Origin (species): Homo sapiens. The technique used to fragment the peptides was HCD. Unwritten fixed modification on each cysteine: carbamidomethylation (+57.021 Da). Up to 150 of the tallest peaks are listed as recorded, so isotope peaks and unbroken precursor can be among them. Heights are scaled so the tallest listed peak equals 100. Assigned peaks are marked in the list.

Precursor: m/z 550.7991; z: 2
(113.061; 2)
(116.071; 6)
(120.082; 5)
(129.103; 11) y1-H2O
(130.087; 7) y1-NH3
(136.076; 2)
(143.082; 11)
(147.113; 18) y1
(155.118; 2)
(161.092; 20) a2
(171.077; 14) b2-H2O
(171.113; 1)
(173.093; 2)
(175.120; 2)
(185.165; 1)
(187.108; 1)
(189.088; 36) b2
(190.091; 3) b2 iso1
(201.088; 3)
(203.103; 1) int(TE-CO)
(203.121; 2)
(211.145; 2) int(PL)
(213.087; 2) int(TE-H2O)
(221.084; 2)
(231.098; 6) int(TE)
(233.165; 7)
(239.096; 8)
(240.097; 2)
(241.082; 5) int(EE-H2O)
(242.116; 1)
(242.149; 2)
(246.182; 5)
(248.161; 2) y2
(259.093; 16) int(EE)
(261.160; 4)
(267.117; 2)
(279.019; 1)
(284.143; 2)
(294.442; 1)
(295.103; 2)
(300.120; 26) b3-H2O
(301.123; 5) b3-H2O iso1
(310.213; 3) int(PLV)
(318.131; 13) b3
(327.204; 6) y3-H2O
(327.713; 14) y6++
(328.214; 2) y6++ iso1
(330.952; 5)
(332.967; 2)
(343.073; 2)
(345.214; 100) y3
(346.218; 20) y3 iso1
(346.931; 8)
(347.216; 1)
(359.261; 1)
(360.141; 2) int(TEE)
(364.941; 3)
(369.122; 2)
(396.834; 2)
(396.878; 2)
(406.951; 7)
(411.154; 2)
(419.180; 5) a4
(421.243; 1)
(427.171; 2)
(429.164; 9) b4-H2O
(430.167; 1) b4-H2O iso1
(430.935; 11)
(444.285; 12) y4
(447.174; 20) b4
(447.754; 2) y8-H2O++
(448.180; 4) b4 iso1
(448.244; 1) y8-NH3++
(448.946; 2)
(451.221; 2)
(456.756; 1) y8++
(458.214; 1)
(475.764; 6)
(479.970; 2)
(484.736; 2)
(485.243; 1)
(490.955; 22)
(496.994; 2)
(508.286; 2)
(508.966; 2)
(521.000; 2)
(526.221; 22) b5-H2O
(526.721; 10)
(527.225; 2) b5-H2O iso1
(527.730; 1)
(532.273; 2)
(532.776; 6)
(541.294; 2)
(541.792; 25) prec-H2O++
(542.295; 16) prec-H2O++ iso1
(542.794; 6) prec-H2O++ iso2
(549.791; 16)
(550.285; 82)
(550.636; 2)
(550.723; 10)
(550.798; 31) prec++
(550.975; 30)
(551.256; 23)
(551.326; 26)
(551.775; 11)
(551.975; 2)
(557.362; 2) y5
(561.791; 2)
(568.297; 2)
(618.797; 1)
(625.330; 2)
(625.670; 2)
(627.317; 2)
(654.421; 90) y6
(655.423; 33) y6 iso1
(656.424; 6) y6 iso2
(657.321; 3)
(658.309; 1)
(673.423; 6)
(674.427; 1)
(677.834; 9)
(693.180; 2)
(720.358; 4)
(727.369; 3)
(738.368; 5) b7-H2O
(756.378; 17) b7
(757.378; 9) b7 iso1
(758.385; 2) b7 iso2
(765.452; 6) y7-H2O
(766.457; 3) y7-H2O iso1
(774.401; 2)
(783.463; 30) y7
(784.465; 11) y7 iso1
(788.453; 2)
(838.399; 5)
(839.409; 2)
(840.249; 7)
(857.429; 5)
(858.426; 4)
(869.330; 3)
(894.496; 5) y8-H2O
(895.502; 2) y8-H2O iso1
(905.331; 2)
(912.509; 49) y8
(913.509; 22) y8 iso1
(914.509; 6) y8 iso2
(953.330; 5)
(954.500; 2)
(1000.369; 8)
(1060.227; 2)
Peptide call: STEEPLVPTK
ID confidence: confident, 99%
Mods: none; Molecular formula: C48H81N11O18; Explained intensity: 62%; Backbone bonds with an ion: 8 of 9; Taxon: Homo sapiens; Order taken from the database: S1-T2